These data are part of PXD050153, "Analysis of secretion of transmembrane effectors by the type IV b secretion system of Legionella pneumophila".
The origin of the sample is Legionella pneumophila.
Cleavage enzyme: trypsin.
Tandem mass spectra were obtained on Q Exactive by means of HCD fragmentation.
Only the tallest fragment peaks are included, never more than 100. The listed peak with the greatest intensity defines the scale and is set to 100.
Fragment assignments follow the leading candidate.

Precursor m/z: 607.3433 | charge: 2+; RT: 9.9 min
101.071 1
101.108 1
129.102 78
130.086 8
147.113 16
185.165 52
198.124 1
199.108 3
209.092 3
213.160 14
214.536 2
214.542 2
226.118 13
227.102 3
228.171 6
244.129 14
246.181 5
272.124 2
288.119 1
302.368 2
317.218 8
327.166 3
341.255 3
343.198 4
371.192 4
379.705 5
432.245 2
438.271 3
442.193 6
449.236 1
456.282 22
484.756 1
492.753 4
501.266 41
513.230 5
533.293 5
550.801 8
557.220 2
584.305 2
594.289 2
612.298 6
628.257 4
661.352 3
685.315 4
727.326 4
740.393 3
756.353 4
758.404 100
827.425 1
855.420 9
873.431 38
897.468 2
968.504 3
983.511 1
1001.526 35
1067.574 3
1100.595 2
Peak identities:
147.113: y1 +K
246.181: y2 +V
317.218: y3 +A
432.245: y4 +D
533.293: y5 +T
661.352: y6 +Q
758.404: y7 +P
379.705: y7++
873.431: y8 +D
1001.526: y9 +K
501.266: y9++
1100.595: y10 +V
550.801: y10++
213.160: b2 +LV
341.255: b3 +K
456.282: b4 +D
897.468: b8
449.236: b8++
968.504: b9 +A
484.756: b9++
1067.574: b10 +V
129.102: y1-H2O
130.086: y1-NH3
228.171: y2-H2O
740.393: y7-H2O
371.192: y7-NH3++
855.420: y8-H2O
983.511: y9-H2O
492.753: y9-NH3++
438.271: b4-H2O
185.165: a2
198.124: internal-PQ-CO
226.118: internal-PQ
244.129: internal-KD
288.119: internal-TDA
327.166: internal-PQT
343.198: internal-VKD
442.193: internal-DPQT
513.230: internal-PQTDA
612.298: internal-PQTDAV
101.071: imm. Q
101.108: imm. K
Likeliest peptide: LVKDPQTDAVK
Assignment confidence: 99%
PTMs: none | Elemental formula: C53H92N14O18 | Calculated monoisotopic mass: 1212.6714 Da | Error: +0.5 ppm | Share of listed intensity explained: 93% | Bonds covered: 10 of 10 | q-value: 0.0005 | Measured neutral mass: 1212.672 Da | Stretches of unproven order: none